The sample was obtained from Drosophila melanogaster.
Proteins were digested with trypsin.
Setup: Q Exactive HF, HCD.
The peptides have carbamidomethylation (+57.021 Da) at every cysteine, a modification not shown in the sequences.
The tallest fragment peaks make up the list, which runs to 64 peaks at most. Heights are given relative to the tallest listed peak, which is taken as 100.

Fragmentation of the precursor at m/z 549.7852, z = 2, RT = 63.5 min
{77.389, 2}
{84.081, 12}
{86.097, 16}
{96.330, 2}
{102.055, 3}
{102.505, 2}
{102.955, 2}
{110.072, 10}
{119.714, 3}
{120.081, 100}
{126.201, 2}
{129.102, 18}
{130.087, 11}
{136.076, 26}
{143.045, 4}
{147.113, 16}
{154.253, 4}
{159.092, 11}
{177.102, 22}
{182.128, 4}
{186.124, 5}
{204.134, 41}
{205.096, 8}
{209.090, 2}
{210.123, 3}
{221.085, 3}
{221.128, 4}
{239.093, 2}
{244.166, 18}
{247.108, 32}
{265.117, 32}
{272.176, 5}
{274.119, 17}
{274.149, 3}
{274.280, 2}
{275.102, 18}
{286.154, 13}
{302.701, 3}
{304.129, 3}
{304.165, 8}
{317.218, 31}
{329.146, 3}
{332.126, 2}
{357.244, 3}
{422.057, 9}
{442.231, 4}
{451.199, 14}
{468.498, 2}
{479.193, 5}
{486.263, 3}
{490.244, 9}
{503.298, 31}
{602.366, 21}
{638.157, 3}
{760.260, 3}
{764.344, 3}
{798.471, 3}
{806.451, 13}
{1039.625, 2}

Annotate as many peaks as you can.
imm(F) 120.081; y2 204.134; a2 265.117; y3 317.218; y4 503.298; imm(Y) 136.076; int GF-CO 177.102; y5 602.366; y1-H2O 129.102; b2-H2O 275.102; imm(L/I) 86.097; y1 147.113; y7 806.451; int VW 286.154; imm(K-NH3) 84.081; y1-NH3 130.087; imm(W) 159.092; int GFVW 490.244; int GF 205.096; int GFV 304.165; y2-H2O 186.124; b4-H2O 479.193; a1 102.055; b6-H2O 764.344; b3-H2O 332.126

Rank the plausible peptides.
* EYGFVWIGK | very high, 99%